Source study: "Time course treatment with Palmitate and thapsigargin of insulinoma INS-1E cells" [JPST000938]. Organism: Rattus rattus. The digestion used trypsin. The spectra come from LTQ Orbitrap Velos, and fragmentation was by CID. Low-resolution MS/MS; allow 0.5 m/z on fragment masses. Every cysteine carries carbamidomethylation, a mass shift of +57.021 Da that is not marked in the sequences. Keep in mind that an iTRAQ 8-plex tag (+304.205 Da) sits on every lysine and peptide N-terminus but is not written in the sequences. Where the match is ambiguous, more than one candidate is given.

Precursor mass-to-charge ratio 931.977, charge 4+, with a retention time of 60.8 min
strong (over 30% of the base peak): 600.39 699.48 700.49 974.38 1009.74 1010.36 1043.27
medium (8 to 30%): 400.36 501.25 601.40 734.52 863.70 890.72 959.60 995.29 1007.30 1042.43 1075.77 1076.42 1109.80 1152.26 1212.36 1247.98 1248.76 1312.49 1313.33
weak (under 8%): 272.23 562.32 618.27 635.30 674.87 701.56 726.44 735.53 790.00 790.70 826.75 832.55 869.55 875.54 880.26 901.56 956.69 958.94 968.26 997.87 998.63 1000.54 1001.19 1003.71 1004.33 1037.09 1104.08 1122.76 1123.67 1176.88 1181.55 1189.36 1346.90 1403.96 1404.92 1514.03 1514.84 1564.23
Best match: unidentified